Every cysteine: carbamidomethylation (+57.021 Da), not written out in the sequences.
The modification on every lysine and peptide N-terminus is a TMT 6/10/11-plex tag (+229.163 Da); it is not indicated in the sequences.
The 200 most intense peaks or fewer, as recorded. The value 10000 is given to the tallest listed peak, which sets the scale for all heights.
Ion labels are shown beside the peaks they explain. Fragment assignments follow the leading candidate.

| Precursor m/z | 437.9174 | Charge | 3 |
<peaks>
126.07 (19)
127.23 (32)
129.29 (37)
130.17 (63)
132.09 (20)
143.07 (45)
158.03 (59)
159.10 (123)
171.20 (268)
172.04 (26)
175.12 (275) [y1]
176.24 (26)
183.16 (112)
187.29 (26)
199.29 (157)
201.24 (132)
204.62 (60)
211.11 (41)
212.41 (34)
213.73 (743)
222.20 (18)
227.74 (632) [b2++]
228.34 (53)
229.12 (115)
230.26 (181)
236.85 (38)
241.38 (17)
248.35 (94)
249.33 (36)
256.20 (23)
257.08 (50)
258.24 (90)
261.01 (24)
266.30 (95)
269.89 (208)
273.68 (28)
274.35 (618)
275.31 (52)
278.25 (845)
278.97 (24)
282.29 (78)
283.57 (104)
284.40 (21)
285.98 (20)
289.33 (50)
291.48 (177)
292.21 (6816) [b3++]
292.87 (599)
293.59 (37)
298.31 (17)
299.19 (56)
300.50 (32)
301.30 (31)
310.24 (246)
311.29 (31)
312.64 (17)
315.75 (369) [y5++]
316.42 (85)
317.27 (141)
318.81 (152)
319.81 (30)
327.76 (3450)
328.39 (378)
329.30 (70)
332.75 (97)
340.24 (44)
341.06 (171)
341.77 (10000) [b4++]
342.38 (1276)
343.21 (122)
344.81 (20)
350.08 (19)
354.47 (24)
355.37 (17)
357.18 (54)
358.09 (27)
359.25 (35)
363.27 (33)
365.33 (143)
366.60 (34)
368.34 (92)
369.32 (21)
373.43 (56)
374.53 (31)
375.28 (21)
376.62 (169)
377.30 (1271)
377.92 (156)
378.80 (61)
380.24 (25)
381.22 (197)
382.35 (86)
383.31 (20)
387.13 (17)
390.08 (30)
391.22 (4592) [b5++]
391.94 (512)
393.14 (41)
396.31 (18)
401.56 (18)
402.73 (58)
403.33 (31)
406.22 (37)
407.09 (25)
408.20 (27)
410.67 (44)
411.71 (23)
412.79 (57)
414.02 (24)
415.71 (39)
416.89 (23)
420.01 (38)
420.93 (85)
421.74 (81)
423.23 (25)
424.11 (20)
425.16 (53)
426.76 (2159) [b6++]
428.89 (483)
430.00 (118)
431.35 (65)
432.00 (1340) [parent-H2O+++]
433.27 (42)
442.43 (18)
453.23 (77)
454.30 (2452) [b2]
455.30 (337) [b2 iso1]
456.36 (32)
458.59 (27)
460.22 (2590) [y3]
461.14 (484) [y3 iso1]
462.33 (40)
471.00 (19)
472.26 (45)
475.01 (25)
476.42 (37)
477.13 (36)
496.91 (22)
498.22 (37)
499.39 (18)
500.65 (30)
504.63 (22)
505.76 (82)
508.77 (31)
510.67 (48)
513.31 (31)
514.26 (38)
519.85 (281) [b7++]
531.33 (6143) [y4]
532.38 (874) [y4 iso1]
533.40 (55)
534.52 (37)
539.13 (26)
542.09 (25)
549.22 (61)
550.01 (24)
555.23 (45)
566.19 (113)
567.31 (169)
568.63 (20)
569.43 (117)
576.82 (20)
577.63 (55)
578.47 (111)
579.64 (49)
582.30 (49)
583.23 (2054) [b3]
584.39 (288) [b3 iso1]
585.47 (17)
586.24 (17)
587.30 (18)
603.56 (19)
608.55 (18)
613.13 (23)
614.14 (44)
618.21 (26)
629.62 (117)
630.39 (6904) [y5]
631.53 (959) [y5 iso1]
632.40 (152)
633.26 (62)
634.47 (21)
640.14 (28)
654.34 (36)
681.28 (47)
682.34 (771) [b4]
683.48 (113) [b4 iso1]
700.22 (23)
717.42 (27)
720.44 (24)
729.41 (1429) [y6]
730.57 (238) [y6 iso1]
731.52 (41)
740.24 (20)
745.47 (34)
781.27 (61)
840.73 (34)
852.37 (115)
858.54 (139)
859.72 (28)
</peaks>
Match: SHEVVAWVR [99%]
Calculated monoisotopic mass: 1310.7298 Da; Precursor error: +0.4 ppm; Bond coverage: 7 of 8; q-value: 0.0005; Protein's organism: Paratrimastix pyriformis; Measured neutral mass: 1310.730 Da; Peptide ends: one end was not made by the enzyme

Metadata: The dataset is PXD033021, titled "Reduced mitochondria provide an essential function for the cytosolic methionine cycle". In terms of species, the sample is from Paratrimastix pyriformis. The protein sample was treated with trypsin for digestion. Peptides were fragmented with CID and the spectra were recorded on Orbitrap Fusion. MS2 resolution: low (0.5 m/z tolerance).